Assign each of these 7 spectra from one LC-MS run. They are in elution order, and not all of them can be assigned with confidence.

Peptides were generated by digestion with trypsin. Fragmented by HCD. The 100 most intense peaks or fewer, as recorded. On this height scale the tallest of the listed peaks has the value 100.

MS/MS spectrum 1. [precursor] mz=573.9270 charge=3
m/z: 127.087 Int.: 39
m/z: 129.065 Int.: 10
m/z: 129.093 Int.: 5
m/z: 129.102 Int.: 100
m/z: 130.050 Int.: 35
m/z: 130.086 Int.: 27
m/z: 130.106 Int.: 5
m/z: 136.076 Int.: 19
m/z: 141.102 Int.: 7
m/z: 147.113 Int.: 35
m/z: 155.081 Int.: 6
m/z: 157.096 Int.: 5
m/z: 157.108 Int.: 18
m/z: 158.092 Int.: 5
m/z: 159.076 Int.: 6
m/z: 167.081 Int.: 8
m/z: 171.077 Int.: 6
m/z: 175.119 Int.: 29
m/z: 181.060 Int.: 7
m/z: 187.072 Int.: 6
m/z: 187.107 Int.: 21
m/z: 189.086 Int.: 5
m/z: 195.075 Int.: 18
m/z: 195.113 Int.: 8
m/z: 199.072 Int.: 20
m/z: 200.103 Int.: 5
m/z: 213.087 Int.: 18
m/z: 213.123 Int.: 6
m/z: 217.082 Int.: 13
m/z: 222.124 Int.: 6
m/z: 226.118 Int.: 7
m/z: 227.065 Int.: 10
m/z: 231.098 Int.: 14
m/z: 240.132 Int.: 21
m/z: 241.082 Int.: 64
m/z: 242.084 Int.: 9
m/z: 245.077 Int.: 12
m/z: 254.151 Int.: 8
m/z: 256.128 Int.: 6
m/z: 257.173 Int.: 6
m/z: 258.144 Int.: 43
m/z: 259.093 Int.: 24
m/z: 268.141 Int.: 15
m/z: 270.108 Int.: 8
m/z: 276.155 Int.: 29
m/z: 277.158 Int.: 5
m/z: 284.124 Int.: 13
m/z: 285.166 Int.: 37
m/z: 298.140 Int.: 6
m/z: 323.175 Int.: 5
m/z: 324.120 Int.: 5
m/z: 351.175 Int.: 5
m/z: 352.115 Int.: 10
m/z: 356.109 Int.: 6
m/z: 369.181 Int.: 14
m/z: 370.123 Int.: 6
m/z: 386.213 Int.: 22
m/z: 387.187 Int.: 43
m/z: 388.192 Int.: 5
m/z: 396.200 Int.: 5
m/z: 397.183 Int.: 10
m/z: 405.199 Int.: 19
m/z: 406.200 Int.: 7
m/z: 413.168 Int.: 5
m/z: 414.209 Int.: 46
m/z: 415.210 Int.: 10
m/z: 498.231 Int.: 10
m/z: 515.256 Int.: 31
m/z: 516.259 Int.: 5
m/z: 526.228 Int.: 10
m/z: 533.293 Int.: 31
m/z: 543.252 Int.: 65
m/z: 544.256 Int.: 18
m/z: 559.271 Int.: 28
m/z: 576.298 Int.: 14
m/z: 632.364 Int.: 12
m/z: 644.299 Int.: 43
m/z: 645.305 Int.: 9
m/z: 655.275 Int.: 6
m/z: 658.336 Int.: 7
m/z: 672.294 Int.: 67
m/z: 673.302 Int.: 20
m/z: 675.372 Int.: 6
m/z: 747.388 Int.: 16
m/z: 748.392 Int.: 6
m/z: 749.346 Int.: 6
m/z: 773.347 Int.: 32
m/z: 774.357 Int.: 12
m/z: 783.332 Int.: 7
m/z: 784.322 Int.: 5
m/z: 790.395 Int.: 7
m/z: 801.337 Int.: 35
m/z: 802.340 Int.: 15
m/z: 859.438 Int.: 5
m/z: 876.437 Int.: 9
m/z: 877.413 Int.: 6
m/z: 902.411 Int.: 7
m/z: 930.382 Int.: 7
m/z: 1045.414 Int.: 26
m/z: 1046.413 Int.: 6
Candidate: RQEEEEEDVK(+43.01)EEK (90%)
Ion assignments: 129.102 y1-H2O | 130.086 y1-NH3 | 130.106 y1-H2O isotope | 147.113 y1 | 217.082 ED-CO internal | 227.065 ED-H2O internal | 231.098 EE-CO internal | 241.082 EE-H2O internal | 242.084 EE-H2O internal isotope | 245.077 ED internal | 257.173 a2 | 258.144 y2-H2O | 259.093 EE internal | 268.141 b2-NH3 | 276.155 y2 | 277.158 y2 isotope | 285.166 b2 | 386.213 a3 | 387.187 y3-H2O | 388.192 y3-H2O isotope | 396.200 b3-H2O | 397.183 b3-NH3 | 405.199 y3 | 406.200 y3 isotope | 414.209 b3 | 415.210 b3 isotope | 515.256 a4 | 516.259 a4 isotope | 526.228 b4-NH3 | 543.252 b4 | 544.256 b4 isotope | 559.271 y4-NH3 | 576.298 y4 | 644.299 a5 | 645.305 a5 isotope | 658.336 y5-NH3 | 672.294 b5 | 673.302 b5 isotope | 675.372 y5 | 773.347 a6 | 774.357 a6 isotope | 783.332 b6-H2O | 790.395 y6 | 801.337 b6 | 802.340 b6 isotope | 902.411 y7-NH3 | 930.382 b7 | 1045.414 b8 | 1046.413 b8 isotope

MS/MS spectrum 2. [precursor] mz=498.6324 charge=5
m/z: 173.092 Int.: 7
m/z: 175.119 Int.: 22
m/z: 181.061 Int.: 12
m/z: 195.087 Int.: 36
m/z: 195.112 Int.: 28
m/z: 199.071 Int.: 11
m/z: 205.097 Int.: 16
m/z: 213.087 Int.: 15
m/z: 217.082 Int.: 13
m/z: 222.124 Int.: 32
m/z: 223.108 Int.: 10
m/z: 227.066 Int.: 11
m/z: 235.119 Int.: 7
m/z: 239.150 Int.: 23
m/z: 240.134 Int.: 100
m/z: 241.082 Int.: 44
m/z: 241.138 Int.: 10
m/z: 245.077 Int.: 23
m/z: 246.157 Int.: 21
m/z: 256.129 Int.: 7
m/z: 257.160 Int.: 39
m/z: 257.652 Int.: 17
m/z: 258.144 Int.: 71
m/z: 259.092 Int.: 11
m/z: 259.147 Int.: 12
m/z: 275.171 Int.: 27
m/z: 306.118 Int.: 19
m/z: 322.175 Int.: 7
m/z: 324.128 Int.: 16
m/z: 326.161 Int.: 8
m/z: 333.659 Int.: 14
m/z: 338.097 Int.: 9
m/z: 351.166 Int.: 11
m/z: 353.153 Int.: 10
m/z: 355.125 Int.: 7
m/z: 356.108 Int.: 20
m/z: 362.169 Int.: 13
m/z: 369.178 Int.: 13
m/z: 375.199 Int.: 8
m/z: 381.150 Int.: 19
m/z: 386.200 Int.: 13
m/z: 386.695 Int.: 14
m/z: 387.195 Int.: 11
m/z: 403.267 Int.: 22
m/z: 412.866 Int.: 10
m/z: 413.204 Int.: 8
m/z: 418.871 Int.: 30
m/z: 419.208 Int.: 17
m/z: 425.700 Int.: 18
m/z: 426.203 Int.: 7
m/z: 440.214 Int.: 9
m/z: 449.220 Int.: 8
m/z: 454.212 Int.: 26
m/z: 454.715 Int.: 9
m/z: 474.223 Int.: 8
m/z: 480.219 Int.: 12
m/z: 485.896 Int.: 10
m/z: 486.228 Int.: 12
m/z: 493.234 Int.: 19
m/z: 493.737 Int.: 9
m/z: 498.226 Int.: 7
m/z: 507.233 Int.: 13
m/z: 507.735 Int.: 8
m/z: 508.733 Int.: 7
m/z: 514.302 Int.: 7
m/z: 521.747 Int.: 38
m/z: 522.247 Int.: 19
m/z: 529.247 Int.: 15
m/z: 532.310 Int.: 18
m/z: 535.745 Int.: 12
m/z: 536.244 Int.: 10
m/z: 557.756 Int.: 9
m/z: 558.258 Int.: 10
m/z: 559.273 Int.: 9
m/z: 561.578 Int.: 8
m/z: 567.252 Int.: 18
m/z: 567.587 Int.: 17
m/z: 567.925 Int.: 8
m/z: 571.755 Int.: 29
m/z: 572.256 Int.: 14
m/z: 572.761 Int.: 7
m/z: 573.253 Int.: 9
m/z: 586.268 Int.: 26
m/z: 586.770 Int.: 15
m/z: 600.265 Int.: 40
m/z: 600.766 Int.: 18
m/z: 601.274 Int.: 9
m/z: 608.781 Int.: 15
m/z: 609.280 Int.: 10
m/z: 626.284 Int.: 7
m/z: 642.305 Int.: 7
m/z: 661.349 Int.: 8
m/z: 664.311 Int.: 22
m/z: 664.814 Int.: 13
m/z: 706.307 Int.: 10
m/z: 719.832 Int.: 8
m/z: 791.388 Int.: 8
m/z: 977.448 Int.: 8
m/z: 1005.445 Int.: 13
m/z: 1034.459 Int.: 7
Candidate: HGEWRPSYEK(+57.02)QEDEEEKQK (25%); alternatively (+57.02)-HGEWRPSYEKQEDEEEKQK (20%); alternatively HGE(+57.02)WRPSYEKQEDEEEKQK (10%); alternatively HGEWRPSYE(+57.02)KQEDEEEKQK (10%); alternatively none of these (35%)
The peaks do not settle the modification site.
Ion assignments for the first candidate: 195.087 b2 | 257.160 y2-H2O | 257.652 y4-H2O++ | 258.144 y2-NH3 | 259.147 y2-NH3 isotope | 275.171 y2 | 306.118 b3-H2O | 322.175 y5-H2O++ | 324.128 b3 | 333.659 b5++ | 386.695 y6-H2O++ | 387.195 y6-H2O++ isotope | 403.267 y3 | 425.700 b7++ | 426.203 b7++ isotope | 485.896 b11+++ | 486.228 b11+++ isotope | 507.233 b8++ | 507.735 b8++ isotope | 514.302 y4-H2O | 532.310 y4 | 567.252 b13+++ | 567.587 b13+++ isotope | 567.925 b13+++ 2nd isotope | 571.755 b9++ | 572.256 b9++ isotope | 572.761 b9++ 2nd isotope | 661.349 y5 | 664.311 b10++ | 664.814 b10++ isotope | 719.832 b11-NH3++ | 1034.459 y8

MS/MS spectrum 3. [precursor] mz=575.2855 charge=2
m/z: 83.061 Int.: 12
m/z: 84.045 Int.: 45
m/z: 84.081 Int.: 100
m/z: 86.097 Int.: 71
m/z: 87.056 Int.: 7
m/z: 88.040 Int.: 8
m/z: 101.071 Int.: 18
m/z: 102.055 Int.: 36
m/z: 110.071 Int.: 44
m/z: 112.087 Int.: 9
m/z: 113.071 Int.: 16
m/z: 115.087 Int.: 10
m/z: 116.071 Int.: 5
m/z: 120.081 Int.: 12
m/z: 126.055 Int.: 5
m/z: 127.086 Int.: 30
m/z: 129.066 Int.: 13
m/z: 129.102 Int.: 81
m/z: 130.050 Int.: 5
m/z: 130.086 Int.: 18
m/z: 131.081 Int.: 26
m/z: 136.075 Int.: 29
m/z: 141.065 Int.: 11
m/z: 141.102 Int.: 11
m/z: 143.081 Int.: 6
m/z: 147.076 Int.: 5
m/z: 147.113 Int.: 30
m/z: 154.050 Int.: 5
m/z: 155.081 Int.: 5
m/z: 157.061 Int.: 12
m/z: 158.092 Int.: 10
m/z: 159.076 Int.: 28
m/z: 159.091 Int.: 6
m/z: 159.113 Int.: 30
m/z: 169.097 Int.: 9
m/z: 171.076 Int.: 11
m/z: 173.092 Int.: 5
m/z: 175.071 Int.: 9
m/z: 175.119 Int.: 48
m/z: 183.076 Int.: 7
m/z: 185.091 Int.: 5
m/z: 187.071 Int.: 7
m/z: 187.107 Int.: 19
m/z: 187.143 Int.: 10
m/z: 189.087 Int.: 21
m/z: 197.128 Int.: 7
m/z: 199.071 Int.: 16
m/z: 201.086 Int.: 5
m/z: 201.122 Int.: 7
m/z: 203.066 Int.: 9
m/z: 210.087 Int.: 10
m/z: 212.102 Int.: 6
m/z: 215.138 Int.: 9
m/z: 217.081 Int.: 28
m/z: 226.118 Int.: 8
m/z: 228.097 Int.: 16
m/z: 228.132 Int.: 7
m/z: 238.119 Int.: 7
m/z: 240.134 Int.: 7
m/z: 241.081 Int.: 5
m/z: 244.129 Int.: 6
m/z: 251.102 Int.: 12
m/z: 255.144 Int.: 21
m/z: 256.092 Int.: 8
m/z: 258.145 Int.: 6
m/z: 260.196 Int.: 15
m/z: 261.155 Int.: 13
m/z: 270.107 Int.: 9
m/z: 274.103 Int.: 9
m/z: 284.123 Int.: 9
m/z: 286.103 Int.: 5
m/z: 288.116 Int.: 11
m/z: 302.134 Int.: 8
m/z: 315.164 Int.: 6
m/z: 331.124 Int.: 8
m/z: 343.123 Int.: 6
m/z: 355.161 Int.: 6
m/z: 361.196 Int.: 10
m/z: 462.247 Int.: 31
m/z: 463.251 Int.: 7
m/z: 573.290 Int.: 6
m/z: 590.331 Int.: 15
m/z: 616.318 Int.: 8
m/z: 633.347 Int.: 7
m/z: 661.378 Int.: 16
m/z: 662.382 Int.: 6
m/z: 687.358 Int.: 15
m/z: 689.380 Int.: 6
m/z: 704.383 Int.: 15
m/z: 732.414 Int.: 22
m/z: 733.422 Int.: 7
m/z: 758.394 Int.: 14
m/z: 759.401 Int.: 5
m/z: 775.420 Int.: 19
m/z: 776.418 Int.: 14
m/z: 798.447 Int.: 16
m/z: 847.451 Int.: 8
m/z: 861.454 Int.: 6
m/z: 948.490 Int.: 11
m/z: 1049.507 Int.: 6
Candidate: ASSEAAK(+43.01)TWR (90%)
Ion assignments: 84.045 E-H2O immonium | 102.055 E immonium | 112.087 R-NH3 immonium | 131.081 a2 | 141.065 b2-H2O | 158.092 y1-NH3 | 159.076 b2 | 159.091 W immonium | 175.119 y1 | 228.097 b3-H2O | 361.196 y2 | 462.247 y3 | 463.251 y3 isotope | 616.318 y4-NH3 | 633.347 y4 | 687.358 y5-NH3 | 704.383 y5 | 758.394 y6-NH3 | 759.401 y6-NH3 isotope | 775.420 y6 | 776.418 y6 isotope

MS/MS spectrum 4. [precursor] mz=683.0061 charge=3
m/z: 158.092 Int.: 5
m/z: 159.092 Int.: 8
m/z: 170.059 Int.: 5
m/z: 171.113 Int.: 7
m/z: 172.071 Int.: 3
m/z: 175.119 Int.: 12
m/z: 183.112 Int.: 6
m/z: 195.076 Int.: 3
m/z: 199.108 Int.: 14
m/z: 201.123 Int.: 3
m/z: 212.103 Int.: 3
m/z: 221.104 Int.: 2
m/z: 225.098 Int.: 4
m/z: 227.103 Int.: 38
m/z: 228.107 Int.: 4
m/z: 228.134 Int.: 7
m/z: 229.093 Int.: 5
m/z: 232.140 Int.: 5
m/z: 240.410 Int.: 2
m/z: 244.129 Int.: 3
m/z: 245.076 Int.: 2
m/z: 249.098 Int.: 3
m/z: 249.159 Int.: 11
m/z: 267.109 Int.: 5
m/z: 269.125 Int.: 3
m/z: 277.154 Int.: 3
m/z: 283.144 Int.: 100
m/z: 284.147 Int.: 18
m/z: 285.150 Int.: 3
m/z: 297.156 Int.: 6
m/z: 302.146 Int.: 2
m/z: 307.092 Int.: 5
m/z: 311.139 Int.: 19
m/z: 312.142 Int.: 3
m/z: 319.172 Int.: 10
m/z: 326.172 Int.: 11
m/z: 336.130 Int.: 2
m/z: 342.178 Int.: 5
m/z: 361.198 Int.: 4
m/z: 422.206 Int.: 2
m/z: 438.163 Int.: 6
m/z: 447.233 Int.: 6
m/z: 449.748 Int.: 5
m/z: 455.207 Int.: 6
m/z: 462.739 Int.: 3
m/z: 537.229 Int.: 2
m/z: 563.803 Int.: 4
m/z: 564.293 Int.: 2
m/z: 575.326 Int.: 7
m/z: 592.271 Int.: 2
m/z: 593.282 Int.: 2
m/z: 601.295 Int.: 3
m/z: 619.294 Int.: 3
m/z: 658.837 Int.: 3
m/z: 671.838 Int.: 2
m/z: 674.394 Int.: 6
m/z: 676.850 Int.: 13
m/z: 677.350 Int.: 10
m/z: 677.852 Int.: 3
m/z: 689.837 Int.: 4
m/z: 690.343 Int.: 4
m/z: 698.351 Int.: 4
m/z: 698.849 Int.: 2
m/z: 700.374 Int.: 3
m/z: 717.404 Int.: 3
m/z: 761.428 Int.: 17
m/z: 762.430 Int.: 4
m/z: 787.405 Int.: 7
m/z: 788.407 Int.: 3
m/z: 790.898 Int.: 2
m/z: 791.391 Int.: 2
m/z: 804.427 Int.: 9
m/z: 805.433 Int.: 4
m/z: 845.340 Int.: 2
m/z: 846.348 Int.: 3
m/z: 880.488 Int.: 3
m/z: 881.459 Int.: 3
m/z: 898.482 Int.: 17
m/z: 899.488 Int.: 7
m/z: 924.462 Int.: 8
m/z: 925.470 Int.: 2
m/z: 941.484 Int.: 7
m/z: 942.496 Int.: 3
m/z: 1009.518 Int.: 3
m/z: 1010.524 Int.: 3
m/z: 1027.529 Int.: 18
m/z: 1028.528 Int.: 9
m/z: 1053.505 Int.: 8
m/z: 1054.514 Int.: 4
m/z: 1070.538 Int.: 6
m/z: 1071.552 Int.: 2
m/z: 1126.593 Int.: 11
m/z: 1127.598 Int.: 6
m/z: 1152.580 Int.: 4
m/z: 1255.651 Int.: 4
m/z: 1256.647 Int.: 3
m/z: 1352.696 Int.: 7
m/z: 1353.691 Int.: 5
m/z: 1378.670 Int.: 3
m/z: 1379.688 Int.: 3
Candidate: no peptide assigned

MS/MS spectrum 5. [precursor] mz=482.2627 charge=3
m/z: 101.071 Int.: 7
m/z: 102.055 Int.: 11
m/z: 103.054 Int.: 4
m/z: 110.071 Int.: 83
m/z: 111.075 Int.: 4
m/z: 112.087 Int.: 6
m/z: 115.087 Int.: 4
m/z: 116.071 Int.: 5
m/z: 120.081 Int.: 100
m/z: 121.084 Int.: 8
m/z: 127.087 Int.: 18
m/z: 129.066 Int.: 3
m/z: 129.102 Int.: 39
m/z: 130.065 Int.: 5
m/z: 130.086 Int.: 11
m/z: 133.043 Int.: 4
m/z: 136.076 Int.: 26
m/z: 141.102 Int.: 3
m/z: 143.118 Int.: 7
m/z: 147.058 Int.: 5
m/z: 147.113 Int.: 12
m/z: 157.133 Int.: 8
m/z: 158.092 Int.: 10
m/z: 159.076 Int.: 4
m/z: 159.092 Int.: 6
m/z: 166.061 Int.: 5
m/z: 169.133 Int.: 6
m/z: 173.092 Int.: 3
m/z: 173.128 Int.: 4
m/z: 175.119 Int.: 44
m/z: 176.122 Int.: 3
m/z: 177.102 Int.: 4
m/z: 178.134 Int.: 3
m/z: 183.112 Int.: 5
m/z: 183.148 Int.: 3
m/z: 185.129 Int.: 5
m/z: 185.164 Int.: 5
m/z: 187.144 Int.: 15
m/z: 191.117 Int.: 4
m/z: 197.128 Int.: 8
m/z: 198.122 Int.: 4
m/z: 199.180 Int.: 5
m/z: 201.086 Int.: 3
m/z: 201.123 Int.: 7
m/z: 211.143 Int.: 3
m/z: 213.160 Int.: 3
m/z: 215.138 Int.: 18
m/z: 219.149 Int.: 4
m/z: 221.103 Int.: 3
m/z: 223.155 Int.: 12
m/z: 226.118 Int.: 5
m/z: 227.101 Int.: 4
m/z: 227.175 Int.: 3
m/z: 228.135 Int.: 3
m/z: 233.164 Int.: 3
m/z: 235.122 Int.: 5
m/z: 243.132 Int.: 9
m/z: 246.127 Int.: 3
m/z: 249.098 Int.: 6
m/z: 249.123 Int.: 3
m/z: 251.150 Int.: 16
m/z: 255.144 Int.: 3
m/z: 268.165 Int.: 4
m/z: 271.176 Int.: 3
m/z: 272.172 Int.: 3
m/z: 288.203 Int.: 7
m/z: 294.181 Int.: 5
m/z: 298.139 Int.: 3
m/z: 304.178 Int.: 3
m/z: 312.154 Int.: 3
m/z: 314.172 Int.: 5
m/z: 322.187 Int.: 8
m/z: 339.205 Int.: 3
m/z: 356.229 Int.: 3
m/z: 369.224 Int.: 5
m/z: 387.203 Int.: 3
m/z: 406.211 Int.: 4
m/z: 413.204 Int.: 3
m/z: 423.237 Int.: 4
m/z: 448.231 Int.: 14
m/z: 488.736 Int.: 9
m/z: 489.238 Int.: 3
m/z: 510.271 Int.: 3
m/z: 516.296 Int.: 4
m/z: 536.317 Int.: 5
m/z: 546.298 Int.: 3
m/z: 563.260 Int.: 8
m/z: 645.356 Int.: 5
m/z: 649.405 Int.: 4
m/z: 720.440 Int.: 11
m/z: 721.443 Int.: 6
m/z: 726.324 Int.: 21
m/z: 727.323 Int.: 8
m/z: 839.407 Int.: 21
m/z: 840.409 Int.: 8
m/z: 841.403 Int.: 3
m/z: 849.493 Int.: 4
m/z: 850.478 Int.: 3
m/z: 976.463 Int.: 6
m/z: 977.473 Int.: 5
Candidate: IK(+43.01)ALHLYDC(+57.02)LR (85%); alternatively (+43.01)-IKALHLYDC(+57.02)LR (5%)
The peaks do not settle the modification site.
Ion assignments for the first candidate: 110.071 H immonium | 111.075 H immonium isotope | 112.087 R-NH3 immonium | 133.043 C(cam) immonium | 136.076 Y immonium | 158.092 y1-NH3 | 175.119 y1 | 176.122 y1 isotope | 268.165 b2-NH3 | 271.176 y2-NH3 | 288.203 y2 | 322.187 ALH internal | 339.205 b3-NH3 | 356.229 b3 | 448.231 y3 | 488.736 y7++ | 489.238 y7++ isotope | 563.260 y4 | 726.324 y5 | 727.323 y5 isotope | 839.407 y6 | 840.409 y6 isotope | 976.463 y7 | 977.473 y7 isotope

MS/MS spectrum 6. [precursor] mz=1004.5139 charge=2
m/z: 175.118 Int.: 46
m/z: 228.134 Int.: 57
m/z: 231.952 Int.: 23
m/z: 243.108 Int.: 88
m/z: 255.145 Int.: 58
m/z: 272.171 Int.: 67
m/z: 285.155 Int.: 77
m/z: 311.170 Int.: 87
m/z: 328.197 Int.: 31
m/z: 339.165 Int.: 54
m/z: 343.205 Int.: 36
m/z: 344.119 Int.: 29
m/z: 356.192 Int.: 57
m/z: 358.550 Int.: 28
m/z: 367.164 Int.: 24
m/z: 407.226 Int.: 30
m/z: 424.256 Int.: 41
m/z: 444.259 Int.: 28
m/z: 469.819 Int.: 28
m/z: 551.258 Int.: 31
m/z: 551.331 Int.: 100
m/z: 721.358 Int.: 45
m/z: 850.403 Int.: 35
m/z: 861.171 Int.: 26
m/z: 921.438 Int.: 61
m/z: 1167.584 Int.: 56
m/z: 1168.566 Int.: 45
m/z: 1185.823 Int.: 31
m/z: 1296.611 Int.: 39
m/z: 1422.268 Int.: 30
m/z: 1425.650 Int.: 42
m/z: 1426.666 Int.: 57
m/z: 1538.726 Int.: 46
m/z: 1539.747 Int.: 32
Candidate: LNGALLEEFVAENYTAPR as its M+1 isotope (99%)
Ion assignments: 175.118 y1 | 228.134 b2 | 243.108 NGA internal | 255.145 y2-NH3 | 272.171 y2 | 285.155 b3 | 328.197 a4 | 339.165 b4-NH3 | 343.205 y3 | 356.192 b4 | 444.259 y4 | 721.358 y6 | 850.403 y7 | 921.438 y8 | 1167.584 y10 | 1296.611 y11 | 1425.650 y12 | 1538.726 y13

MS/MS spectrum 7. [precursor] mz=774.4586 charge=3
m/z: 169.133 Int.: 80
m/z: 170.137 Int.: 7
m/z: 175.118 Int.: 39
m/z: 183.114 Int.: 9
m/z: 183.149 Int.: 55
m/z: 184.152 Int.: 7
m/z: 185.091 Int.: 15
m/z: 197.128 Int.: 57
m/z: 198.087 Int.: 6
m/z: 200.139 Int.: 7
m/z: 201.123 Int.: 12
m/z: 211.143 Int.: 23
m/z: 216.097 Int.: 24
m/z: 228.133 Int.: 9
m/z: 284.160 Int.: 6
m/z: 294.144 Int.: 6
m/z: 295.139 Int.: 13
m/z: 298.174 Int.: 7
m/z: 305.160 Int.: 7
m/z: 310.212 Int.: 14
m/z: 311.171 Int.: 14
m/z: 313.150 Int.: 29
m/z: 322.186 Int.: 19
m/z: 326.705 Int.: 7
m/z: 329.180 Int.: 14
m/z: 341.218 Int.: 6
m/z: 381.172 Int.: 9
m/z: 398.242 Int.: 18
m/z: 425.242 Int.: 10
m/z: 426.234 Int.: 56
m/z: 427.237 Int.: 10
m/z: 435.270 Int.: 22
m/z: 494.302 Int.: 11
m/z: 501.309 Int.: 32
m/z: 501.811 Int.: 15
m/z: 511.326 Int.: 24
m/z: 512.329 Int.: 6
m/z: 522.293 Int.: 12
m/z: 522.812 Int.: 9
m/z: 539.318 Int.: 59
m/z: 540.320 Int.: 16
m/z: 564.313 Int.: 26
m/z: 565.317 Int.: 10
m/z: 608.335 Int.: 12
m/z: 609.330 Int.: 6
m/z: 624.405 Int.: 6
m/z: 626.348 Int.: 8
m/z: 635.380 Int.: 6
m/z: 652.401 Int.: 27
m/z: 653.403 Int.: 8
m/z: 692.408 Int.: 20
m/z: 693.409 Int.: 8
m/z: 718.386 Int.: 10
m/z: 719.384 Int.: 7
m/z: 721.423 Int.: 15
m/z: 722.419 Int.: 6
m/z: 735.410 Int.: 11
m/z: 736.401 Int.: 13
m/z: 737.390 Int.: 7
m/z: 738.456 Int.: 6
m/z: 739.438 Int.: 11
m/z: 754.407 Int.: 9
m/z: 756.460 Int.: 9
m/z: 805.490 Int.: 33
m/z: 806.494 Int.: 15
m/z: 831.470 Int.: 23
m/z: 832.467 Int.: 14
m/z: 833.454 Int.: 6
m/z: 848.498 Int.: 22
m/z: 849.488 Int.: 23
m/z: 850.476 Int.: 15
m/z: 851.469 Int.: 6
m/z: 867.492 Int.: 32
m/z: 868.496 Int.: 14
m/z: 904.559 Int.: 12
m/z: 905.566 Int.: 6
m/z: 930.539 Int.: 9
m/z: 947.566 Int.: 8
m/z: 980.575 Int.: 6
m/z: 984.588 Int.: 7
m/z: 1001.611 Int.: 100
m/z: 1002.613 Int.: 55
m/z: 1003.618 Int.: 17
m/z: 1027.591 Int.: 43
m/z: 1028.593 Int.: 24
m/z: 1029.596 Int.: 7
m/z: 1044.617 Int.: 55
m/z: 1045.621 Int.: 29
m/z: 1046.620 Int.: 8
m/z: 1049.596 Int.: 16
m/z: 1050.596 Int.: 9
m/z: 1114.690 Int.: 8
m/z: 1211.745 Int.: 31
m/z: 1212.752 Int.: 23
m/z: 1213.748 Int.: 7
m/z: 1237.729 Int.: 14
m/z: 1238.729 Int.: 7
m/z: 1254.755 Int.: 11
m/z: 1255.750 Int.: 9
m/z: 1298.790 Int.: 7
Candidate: LPTNILSQISPLPVLK(+43.01)EIFR (90%)
Ion assignments: 169.133 PV-CO internal | 170.137 PV-CO internal isotope | 175.118 y1 | 183.114 LS-H2O internal | 183.149 a2 | 184.152 a2 isotope | 185.091 SP internal | 197.128 PV internal | 198.087 TN-H2O internal | 200.139 NI-CO internal | 201.123 LS internal | 211.143 b2 | 216.097 TN internal | 228.133 NI internal | 295.139 PTN-H2O internal | 298.174 ISP internal | 305.160 y2-NH3 | 310.212 LPV internal | 311.171 TNI-H2O internal | 313.150 PTN internal | 322.186 y2 | 329.180 TNI internal | 341.218 NIL internal | 426.234 b4 | 427.237 b4 isotope | 435.270 y3 | 511.326 a5 | 512.329 a5 isotope | 522.293 b5-NH3 | 522.812 y8++ | 539.318 b5 | 540.320 b5 isotope | 564.313 y4 | 565.317 y4 isotope | 624.405 a6 | 626.348 PTNILS internal | 635.380 b6-NH3 | 652.401 b6 | 653.403 b6 isotope | 718.386 y5-NH3 | 719.384 y5-NH3 isotope | 721.423 b7-H2O | 735.410 y5 | 739.438 b7 | 831.470 y6-NH3 | 832.467 y6-NH3 isotope | 848.498 y6 | 849.488 b8-H2O | 867.492 b8 | 868.496 b8 isotope | 930.539 y7-NH3 | 947.566 y7 | 980.575 b9 | 1027.591 y8-NH3 | 1028.593 y8-NH3 isotope | 1029.596 y8-NH3 2nd isotope | 1044.617 y8 | 1045.621 y8 isotope | 1046.620 y8 2nd isotope | 1049.596 b10-H2O | 1050.596 b10-H2O isotope | 1237.729 y10-NH3 | 1238.729 y10-NH3 isotope | 1254.755 y10 | 1255.750 y10 isotope